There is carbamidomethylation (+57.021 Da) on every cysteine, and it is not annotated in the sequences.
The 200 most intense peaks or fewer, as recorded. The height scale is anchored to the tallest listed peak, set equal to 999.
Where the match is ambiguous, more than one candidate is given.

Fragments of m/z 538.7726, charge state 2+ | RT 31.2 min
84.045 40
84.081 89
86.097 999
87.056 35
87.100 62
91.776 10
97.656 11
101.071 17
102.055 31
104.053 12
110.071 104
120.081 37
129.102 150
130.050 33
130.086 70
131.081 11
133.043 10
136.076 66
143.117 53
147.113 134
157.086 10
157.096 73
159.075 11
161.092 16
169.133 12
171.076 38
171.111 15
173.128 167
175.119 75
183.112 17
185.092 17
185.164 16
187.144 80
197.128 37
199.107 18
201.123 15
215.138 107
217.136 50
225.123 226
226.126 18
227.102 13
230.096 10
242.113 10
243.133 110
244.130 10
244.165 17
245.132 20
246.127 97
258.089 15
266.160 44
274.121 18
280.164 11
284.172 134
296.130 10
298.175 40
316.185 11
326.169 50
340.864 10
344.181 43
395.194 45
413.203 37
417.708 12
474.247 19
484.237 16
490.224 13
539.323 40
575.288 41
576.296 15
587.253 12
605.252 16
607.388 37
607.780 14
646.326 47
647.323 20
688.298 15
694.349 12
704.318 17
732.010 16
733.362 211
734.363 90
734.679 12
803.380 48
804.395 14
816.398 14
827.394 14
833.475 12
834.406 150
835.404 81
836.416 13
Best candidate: [+42.0106]-SLTSAYQHK - almost certain, 99%
Modifications: acetylation on the N-terminus; Monoisotopic mass: 1075.5298 Da; Precursor mass error: +0.8 ppm; Share of listed intensity explained: 69%; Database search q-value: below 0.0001; Protein match: Nck-associated protein 1-like (NCKAP1L, P55160); Residues: 2-10; Observed mass: 1075.531 Da; Residues the ladder does not order: Y6-Q7
Assigned peaks: 84.05 Imm-Q-NH3, 84.08 Imm-K-NH3, 86.10 Imm-L/I, 87.10 Imm-L/I+i, 101.07 Imm-Q, 102.06 a1, 110.07 Imm-H, 129.10 y1-H2O, 130.05 b1, 130.09 y1-NH3, 131.08 SA-CO internal, 136.08 Imm-Y, 147.11 y1, 159.08 SA internal, 215.14 a2, 225.12 b2-H2O, 226.13 b2-H2O+i, 243.13 b2, 266.16 y2-H2O, 284.17 y2, 316.19 a3, 326.17 b3-H2O, 344.18 b3, 413.20 b4-H2O, 417.71 y7^2, 474.25 y8^2, 484.24 b5-H2O, 575.29 y4, 576.30 y4+i, 646.33 y5, 647.32 y5+i, 733.36 y6, 734.36 y6+i, 816.40 y7-H2O, 834.41 y7, 835.40 y7+i

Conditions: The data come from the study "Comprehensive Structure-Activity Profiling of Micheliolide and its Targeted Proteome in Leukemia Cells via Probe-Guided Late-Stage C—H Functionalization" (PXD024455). organism=Homo sapiens. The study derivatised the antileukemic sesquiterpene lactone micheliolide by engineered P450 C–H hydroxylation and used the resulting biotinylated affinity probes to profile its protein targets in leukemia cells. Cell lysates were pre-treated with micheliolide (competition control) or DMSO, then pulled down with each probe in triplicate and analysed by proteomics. The sample: strain: M9-ENL1; material: cell lysate; extract: neutravidin pull-down with biotinylated micheliolide probe. Protease: trypsin. Run on Q Exactive Plus, fragmented with HCD.